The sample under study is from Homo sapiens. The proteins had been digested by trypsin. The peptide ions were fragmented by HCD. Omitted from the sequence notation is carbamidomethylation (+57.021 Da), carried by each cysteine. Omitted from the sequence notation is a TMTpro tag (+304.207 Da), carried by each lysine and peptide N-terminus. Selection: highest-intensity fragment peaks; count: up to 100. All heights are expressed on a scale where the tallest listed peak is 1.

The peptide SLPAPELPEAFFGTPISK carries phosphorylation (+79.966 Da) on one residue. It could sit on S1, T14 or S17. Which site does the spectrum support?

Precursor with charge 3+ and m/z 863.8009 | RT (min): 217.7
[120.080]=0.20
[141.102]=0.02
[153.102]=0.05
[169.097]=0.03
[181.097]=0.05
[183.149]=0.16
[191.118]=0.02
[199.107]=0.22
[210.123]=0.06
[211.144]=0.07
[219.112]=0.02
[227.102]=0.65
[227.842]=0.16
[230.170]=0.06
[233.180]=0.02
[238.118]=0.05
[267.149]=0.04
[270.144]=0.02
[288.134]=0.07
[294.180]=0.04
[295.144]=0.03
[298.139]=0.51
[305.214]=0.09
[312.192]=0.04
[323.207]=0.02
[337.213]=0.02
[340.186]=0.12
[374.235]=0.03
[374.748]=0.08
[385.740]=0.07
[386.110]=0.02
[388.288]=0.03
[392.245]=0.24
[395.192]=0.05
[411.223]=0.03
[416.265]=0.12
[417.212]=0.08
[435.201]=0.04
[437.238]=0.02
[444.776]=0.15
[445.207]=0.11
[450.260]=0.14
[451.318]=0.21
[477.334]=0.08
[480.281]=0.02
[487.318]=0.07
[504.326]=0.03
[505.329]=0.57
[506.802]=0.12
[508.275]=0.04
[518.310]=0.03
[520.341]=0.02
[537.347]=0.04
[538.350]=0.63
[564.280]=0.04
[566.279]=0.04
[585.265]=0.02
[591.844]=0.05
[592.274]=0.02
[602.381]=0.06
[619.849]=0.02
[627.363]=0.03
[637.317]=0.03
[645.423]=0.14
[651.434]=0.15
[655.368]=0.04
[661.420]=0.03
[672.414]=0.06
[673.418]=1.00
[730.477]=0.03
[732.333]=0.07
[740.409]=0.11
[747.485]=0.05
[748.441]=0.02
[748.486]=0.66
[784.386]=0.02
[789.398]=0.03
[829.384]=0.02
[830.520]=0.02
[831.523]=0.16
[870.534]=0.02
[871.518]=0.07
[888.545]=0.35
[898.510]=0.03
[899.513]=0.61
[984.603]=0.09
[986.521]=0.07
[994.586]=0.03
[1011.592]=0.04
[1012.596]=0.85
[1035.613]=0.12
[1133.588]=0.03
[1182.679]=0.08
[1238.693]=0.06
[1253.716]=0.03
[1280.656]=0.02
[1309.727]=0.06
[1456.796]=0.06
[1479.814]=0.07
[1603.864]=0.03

The peptide is SLPAPELPEAFFGT(ph)PISK, with the modification on T14. It is T14, and not S17, that fits y2 at 538.350, y3 at 651.434 and y4 at 748.486. T14 accounts for b4 at 673.418, b6 at 899.513 and b7 at 1012.596, which S1 cannot do.

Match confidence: 99%
Fragment assignments: [(451.32, "y1 +K"), (538.35, "y2 +S"), (651.43, "y3 +I"), (748.49, "y4 +P"), (374.75, "y4^2"), (986.52, "y6 +GT(ph)"), (1133.59, "y7 +F"), (1280.66, "y8 +F"), (789.40, "y11^2 +PEA"), (392.25, "b1 +S"), (505.33, "b2 +L"), (602.38, "b3 +P"), (673.42, "b4 +A"), (899.51, "b6 +PE"), (1012.60, "b7 +L"), (1238.69, "b9 +PE"), (1309.73, "b10 +A"), (1456.80, "b11 +F"), (1603.86, "b12 +F"), (520.34, "y2-H2O"), (730.48, "y4-H2O"), (831.52, "y5-H3PO4"), (416.27, "y5-H3PO4^2"), (888.55, "y6-H3PO4"), (444.78, "y6-H3PO4^2"), (1035.61, "y7-H3PO4"), (518.31, "y7-H3PO4^2"), (1182.68, "y8-H3PO4"), (591.84, "y8-H3PO4^2"), (1253.72, "y9-H3PO4"), (627.36, "y9-H3PO4^2"), (1479.81, "y11-H3PO4"), (740.41, "y11-H3PO4^2"), (487.32, "b2-H2O"), (994.59, "b7-H2O"), (477.33, "a2"), (645.42, "a4"), (871.52, "a6"), (984.60, "a7"), (141.10, "internal-PA-CO"), (169.10, "internal-PA"), (183.15, "internal-LP-CO"), (191.12, "internal-AF-CO"), (199.11, "internal-PE-CO"), (211.14, "internal-LP"), (219.11, "internal-AF"), (227.10, "internal-PE"), (267.15, "internal-FF-CO"), (295.14, "internal-FF"), (298.14, "internal-APE"), (340.19, "internal-PEL"), (386.11, "internal-FGT(ph)"), (395.19, "internal-PAPE"), (411.22, "internal-APEL"), (437.24, "internal-PELP"), (445.21, "internal-PEAF"), (508.28, "internal-PAPEL"), (566.28, "internal-PELPE"), (592.27, "internal-PEAFF"), (637.32, "internal-PELPEA"), (120.08, "imm. F"), (305.21, "intact tag")]